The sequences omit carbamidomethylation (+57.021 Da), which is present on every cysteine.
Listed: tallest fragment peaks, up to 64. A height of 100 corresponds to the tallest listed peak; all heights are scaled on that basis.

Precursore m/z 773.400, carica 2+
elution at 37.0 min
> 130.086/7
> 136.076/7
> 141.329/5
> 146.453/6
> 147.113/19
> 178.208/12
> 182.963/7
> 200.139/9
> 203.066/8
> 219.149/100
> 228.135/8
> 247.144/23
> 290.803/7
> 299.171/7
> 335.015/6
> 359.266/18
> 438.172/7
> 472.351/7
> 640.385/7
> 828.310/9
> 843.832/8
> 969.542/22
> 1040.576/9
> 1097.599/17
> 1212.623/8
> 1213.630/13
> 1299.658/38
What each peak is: 147.113 y1, 359.266 y3, 472.351 y4, 969.542 y8, 1040.576 y9, 1097.599 y10, 1212.623 y11, 1299.658 y12, 247.144 b2, 130.086 y1-NH3, 219.149 a2, 203.066 SD internal, 136.076 immonium Y
Leading candidate: FVSDGAGNYYIIVK
Assignment confidence: 99%
Other possibilities: none close
Mods: none
Formula: C73H108N16O21
Backbone bonds with an ion: 8 of 13
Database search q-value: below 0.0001
Organism: Flavobacterium johnsoniae
Residues whose order the peaks leave open: F1-V2, G7-Y10, I12-V13

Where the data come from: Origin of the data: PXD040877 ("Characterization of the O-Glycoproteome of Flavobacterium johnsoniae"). The origin of the sample is Flavobacterium johnsoniae UW101. Experimental condition: strain: UW101; extract: SDS-PAGE gel bands, trypsin digest. Digestion enzyme: trypsin. Which instrument? Orbitrap Fusion Lumos.